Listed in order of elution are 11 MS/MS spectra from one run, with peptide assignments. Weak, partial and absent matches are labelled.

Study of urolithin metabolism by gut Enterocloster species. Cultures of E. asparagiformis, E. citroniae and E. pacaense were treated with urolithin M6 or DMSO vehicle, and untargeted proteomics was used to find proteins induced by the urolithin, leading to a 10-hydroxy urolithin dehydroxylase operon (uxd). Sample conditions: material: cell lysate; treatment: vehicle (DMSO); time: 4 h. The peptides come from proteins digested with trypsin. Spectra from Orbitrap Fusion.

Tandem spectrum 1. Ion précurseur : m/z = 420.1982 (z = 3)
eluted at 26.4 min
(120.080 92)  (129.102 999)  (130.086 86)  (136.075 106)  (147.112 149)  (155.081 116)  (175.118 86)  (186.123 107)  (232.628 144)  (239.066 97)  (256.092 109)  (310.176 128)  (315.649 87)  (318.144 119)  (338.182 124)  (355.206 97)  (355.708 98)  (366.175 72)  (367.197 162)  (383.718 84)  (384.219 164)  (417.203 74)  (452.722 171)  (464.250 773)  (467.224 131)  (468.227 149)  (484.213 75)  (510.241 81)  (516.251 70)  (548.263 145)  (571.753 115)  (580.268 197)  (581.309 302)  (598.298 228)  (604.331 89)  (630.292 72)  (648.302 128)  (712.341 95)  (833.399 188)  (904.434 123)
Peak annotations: 129.102 [y1-H2O] | 130.086 [y1-NH3] | 136.075 [immonium Y] | 147.112 [y1] | 232.628 [y4++] | 310.176 [y2] | 315.649 [b6-H2O++] | 318.144 [internal PGY] | 367.197 [y3] | 464.250 [y4] | 630.292 [b6-H2O] | 648.302 [b6]
Best hit: VKDM[+15.9949]TGM[+15.9949]PGYK
Certainty: 99%
Molecular formula: C53H87N13O18S2 | Calculated monoisotopic mass: 1257.5733 Da | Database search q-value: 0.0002 | Source protein: Pyruvate:ferredoxin (Flavodoxin) oxidoreductase (nifJ, A0ABV1D9L2)

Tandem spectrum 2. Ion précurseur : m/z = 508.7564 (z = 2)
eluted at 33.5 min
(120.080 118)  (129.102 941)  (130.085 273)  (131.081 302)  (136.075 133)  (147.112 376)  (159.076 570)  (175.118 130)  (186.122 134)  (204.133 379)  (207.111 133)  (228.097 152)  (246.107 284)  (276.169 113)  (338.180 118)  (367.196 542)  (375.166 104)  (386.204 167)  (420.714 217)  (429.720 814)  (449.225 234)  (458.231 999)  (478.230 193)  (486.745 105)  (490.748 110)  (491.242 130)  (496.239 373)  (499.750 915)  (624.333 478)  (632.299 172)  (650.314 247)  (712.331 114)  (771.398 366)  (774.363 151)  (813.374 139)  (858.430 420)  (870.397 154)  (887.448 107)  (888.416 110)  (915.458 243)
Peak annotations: 120.080 [immonium F] | 129.102 [y1-H2O] | 130.085 [y1-NH3] | 131.081 [a2] | 136.075 [immonium Y] | 147.112 [y1] | 159.076 [b2] | 186.122 [y2-H2O] | 204.133 [y2] | 228.097 [b3-H2O] | 246.107 [b3] | 276.169 [internal FK] | 367.196 [y3] | 375.166 [b4-H2O] | 386.204 [y6++] | 420.714 [y7-H2O++] | 429.720 [y7++] | 449.225 [y8-H2O++] | 458.231 [y8++] | 478.230 [y4-H2O] | 496.239 [y4] | 499.750 [prec-H2O++] | 624.333 [y5] | 632.299 [b6-H2O] | 650.314 [b6] | 771.398 [y6] | 813.374 [b7] | 858.430 [y7] | 870.397 [b8] | 915.458 [y8]
Best hit: TGSFKEYGK
Certainty: 99%
Molecular formula: C46H69N11O15 | Calculated monoisotopic mass: 1015.4975 Da | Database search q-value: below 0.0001

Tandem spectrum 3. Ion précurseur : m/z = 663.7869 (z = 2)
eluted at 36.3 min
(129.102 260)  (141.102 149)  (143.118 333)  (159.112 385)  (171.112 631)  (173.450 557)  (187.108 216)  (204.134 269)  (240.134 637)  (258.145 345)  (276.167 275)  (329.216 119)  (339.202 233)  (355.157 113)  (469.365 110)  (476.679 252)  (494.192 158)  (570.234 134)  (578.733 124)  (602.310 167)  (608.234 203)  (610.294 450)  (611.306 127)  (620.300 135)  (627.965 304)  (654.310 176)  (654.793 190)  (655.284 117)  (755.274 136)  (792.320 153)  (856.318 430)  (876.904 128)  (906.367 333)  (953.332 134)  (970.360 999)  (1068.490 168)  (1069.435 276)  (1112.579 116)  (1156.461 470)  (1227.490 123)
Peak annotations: 129.102 [y1-H2O] | 143.118 [a2] | 171.112 [b2] | 187.108 [y2-NH3] | 204.134 [y2] | 240.134 [b3-H2O] | 258.145 [b3] | 339.202 [b4-H2O] | 476.679 [y8-H2O++] | 494.192 [y4] | 578.733 [y10++] | 608.234 [y5] | 755.274 [y6] | 792.320 [y7-CH4SO] | 856.318 [y7] | 906.367 [y8-CH4SO] | 953.332 [y8-NH3] | 970.360 [y8] | 1069.435 [y9] | 1156.461 [y10] | 1227.490 [y11]
Best hit: VASVNTM[+15.9949]NC[+58.0055]EGK
Certainty: 90%
Source protein: Large ribosomal subunit protein uL23 (rplW, C0CVI4)

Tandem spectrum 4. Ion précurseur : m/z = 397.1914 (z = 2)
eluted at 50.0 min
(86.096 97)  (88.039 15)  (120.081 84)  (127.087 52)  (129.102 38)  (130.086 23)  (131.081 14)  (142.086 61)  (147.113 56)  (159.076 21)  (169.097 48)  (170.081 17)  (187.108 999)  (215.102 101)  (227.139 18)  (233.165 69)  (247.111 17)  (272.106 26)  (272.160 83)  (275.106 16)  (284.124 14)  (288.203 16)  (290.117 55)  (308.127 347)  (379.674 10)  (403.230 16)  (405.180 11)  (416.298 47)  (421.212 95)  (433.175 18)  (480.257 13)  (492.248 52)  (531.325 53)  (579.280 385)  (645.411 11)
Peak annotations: 86.096 [immonium L/I] | 88.039 [a1] | 129.102 [y1-H2O] | 130.086 [y1-NH3] | 131.081 [internal SA-CO] | 147.113 [y1] | 159.076 [internal SA] | 187.108 [a2] | 215.102 [b2] | 247.111 [internal IC[+58.0055]-CO] | 272.160 [internal SAI] | 275.106 [internal IC[+58.0055]] | 284.124 [b3-H2O] | 290.117 [y2-H2O] | 308.127 [y2] | 421.212 [y3] | 433.175 [internal SAIC[+58.0055]] | 492.248 [y4] | 579.280 [y5]
Best hit: DVSAIC[+58.0055]K
Certainty: 90%
Source protein: Tryptophanase (ABID13_005285, A0A3E2VBV3)

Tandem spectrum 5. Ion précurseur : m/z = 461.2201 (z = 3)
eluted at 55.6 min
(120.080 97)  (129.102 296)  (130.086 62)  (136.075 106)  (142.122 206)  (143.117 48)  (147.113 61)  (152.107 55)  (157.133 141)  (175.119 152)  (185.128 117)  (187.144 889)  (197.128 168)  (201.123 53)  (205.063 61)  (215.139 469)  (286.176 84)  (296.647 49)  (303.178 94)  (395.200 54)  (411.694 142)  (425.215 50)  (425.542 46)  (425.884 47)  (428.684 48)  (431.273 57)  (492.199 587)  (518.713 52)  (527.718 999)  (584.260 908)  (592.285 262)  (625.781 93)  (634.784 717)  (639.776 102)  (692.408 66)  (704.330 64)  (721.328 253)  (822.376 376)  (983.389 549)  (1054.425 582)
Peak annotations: 157.133 [internal LA-CO] | 175.119 [y1] | 185.128 [internal LA] | 187.144 [a2] | 197.128 [b2-H2O] | 215.139 [b2] | 286.176 [internal TLA] | 296.647 [y4++] | 303.178 [y2] | 411.694 [y6++] | 431.273 [y3] | 492.199 [y7++] | 518.713 [y8-H2O++] | 527.718 [y8++] | 584.260 [y9++] | 592.285 [y4] | 625.781 [y10-H2O++] | 634.784 [y10++] | 721.328 [y5] | 822.376 [y6] | 983.389 [y7] | 1054.425 [y8]
Best hit: ITLAC[+58.0055]TEC[+58.0055]KQR
Certainty: 90%

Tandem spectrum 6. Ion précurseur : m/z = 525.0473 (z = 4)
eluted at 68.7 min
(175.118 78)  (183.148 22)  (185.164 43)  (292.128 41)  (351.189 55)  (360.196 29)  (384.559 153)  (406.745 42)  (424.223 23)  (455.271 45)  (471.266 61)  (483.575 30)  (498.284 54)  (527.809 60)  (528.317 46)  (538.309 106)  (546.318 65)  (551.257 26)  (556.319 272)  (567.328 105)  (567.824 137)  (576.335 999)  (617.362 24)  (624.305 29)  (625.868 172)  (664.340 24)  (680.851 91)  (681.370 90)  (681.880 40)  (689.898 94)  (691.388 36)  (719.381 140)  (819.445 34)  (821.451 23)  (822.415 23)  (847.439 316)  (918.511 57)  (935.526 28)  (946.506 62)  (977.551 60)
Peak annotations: 175.118 [y1] | 292.128 [internal YQ] | 351.189 [b7-H2O++] | 360.196 [b7++] | 384.559 [y9+++] | 406.745 [y6++] | 424.223 [b8++] | 455.271 [b5] | 471.266 [y7++] | 527.809 [y8++] | 538.309 [b6-H2O] | 556.319 [b6] | 567.328 [y9-H2O++] | 567.824 [y9-NH3++] | 576.335 [y9++] | 625.868 [y10++] | 689.898 [y11++] | 691.388 [a7] | 719.381 [b7] | 819.445 [a8] | 847.439 [b8] | 918.511 [a9] | 946.506 [b9]
Best hit: RIGGATYQVPIEVRPERR
Certainty: 99%
Molecular formula: C91H153N31O26 | Calculated monoisotopic mass: 2096.1603 Da | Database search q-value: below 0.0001

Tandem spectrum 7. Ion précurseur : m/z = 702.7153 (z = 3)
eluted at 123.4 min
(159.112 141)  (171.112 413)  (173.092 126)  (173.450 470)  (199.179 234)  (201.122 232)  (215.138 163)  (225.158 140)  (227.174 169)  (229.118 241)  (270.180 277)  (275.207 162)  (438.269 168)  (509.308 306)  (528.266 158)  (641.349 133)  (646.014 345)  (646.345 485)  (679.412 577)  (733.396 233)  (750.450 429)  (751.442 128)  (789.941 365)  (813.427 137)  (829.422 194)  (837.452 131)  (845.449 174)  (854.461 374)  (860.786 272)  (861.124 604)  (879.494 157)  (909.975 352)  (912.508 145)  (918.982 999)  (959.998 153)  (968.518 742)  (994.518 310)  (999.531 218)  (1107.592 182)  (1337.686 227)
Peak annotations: 171.112 [b2] | 201.122 [internal VE-CO] | 229.118 [internal VE] | 270.180 [b3] | 275.207 [y2] | 438.269 [y3] | 509.308 [y4] | 528.266 [b5] | 641.349 [b6] | 646.014 [y17+++] | 646.345 [y17+++ M+1] | 679.412 [y6] | 733.396 [y13++] | 750.450 [y7] | 751.442 [b7-H2O] | 789.941 [y14++] | 845.449 [y15-H2O++] | 854.461 [y15++] | 879.494 [y8] | 909.975 [y16-H2O++] | 918.982 [y16++] | 959.998 [y17-NH3++] | 968.518 [y17++] | 994.518 [y9] | 999.531 [b9] | 1107.592 [y10] | 1337.686 [y12]
Best hit: GLVEELKTELDEAGIAYKK
Certainty: 99%
Molecular formula: C94H156N22O32 | Calculated monoisotopic mass: 2105.1256 Da | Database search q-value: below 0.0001 | Source protein: PEP-utilizing enzyme, TIM barrel domain protein (CLOSTASPAR_03322, C0D233)

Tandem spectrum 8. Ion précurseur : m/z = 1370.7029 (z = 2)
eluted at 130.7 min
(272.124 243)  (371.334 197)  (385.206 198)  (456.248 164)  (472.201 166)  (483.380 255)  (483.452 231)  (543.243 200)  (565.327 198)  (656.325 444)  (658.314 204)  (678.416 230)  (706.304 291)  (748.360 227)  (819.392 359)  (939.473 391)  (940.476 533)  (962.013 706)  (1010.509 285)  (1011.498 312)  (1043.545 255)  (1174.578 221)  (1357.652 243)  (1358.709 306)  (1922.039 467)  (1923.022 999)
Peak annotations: 272.124 [internal AEA] | 385.206 [b4] | 456.248 [b5] | 656.325 [b7] | 819.392 [b8] | 939.473 [y8] | 1010.509 [y9] | 1922.039 [y18]
Best hit: AIAEAEAYPGPSLIIAYAPC[+58.0055]INHGIK
Certainty: 60%
Next best: something unlisted, 40%

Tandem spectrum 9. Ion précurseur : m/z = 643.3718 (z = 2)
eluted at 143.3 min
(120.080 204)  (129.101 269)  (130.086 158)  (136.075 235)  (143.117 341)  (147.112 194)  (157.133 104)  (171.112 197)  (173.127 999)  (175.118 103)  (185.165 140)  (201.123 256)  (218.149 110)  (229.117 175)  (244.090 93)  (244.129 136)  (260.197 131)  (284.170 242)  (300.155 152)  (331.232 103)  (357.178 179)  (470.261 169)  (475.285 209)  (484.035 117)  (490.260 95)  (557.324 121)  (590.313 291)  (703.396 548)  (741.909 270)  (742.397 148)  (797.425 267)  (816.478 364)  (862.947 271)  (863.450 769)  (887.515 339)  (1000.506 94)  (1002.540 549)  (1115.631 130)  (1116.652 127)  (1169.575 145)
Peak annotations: 129.101 [y1-H2O] | 130.086 [y1-NH3] | 143.117 [a2] | 147.112 [y1] | 171.112 [b2] | 201.123 [y2-NH3] | 218.149 [y2] | 229.117 [internal ID] | 300.155 [internal IDA] | 331.232 [y3] | 470.261 [b5] | 475.285 [y5] | 590.313 [y6] | 703.396 [y7] | 816.478 [y8] | 887.515 [y9] | 1002.540 [y10] | 1115.631 [y11]
Best hit: GIIDAILDGSIAK
Certainty: 99%
Molecular formula: C57H100N14O19 | Calculated monoisotopic mass: 1284.7289 Da | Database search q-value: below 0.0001

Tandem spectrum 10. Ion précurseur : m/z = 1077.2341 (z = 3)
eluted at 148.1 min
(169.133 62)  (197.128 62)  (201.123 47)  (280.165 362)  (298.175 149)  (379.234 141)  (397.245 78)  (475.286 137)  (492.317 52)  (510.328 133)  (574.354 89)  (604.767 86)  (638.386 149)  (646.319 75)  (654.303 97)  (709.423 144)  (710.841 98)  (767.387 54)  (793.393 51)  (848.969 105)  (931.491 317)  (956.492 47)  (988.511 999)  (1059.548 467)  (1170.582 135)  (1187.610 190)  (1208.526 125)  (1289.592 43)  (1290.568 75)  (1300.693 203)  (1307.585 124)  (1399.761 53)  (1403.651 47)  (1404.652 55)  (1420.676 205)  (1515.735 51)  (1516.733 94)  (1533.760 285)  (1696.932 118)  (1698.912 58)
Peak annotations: 169.133 [internal PV-CO] | 197.128 [internal PV] | 201.123 [internal VT] | 280.165 [internal PVT-H2O] | 298.175 [internal PVT] | 397.245 [internal PVTV] | 475.286 [y4] | 510.328 [internal PVTVL] | 574.354 [y5] | 638.386 [internal PVTVLQ] | 646.319 [b6] | 793.393 [b7] | 848.969 [y16++] | 931.491 [y8] | 988.511 [y9] | 1059.548 [y10] | 1170.582 [y11-NH3] | 1187.610 [y11] | 1208.526 [b11] | 1289.592 [b12-H2O] | 1290.568 [b12-NH3] | 1300.693 [y12] | 1307.585 [b12] | 1399.761 [y13] | 1403.651 [b13-NH3] | 1404.652 [b13-NH3 M+1] | 1420.676 [b13] | 1515.735 [b14-H2O] | 1516.733 [b14-NH3] | 1533.760 [b14] | 1696.932 [y16]
Best hit: VGM[+15.9949]TQIFDENGVLIPVTVLQAGPC[+58.0055]VVTQVK
Certainty: 90%
Source protein: Large ribosomal subunit protein uL3 (rplC, C0CVI6)

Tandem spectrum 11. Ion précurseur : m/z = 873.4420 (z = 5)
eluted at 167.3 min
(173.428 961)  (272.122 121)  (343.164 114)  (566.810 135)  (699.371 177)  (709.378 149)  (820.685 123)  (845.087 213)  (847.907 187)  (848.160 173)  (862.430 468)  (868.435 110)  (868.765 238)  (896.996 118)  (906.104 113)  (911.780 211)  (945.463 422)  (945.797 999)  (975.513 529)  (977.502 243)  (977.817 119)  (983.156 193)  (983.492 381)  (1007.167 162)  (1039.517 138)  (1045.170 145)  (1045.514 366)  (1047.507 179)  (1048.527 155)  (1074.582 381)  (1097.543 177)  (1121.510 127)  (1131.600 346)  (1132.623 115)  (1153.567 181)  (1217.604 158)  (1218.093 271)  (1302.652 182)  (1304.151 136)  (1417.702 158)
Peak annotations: 343.164 [internal VNE] | 699.371 [b6] | 845.087 [y22+++] | 862.430 [b7] | 868.435 [y15++] | 868.765 [y23+++] | 911.780 [y24+++] | 945.463 [y25+++] | 945.797 [y25+++ M+1] | 975.513 [b8] | 983.156 [y26+++] | 983.492 [y26+++ M+1] | 1045.170 [y28+++] | 1045.514 [y28+++ M+1] | 1048.527 [b29+++] | 1074.582 [b9] | 1121.510 [y9] | 1131.600 [b10] | 1153.567 [y20++] | 1217.604 [y21++] | 1302.652 [y23++] | 1417.702 [y25++]
Best hit: KVNEDIYLVGVDALTEAVQNVLEDKQTGTVFNDHFSQAR
Certainty: 90%
Molecular formula: C191H300N52O65 | Calculated monoisotopic mass: 4362.1768 Da | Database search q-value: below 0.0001 | Source protein: D-galactose/methyl-galactoside binding periplasmic protein MglB (ABID13_000051, A0A3E2VFC3)